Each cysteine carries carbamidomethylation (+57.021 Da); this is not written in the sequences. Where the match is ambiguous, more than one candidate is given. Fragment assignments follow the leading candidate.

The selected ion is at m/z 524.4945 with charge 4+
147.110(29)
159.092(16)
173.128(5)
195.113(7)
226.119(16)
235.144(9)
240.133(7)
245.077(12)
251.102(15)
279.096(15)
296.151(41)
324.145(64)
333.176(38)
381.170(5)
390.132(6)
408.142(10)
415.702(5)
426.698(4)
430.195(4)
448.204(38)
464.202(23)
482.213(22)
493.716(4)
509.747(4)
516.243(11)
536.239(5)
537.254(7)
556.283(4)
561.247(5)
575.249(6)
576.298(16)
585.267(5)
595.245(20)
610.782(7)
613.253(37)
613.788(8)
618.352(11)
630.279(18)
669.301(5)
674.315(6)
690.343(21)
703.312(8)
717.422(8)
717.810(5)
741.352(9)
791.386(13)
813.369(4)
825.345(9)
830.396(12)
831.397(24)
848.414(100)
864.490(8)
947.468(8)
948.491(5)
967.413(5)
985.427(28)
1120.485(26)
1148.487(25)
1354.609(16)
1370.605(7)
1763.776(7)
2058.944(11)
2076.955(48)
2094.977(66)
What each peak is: 333.176: y3+ +GEK, 448.204: y4+ +D, 576.298: y5+ +K, 690.343: y6+ +N, 791.386: y7+ +T, 848.414: y8+ +G, 947.468: y9+ +V, 1354.609: y12+ +EDY, 324.145: b2+ +HW, 381.170: b3+ +G, 482.213: b4+ +T, 613.253: b5+ +M, 741.352: b6+ +K, 985.427: b8+ +ED, 1148.487: b9+ +Y, 703.312: b12++ +VGT, 430.195: y4-H2O+, 830.396: y8-H2O+, 831.397: y8-NH3+, 415.702: y8-H2O++, 669.301: y12-NH3++, 464.202: b4-H2O+, 595.245: b5-H2O+, 426.698: b7-H2O++, 967.413: b8-H2O+, 296.151: a2+, 1120.485: a9+, 245.077: int(ED), 251.102: int(DY-CO), 279.096: int(DY), 390.132: int(EDY-H2O), 408.142: int(EDY), 536.239: int(KEDY), 159.092: W immonium
Top candidate: HWGTMKEDYVGTNKDGEK
Probability: 99%
Close rivals: none in contention
Molecular formula: C90H135N25O31S
Calculated monoisotopic mass: 2093.9477 Da
Mass error: +0.6 ppm
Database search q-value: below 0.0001
Taxon: Sordaria macrospora

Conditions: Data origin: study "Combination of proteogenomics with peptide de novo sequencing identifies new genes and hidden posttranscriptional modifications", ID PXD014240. The sample originates from Sordaria macrospora. Recorded for this sample: strain: R19027 (wild type); genotype: wild type; genome: PRJNA391581; material: mycelium; time: 7 days; medium: BMM liquid medium; method: trypsin digestion, pH 8. Digestion protease: trypsin.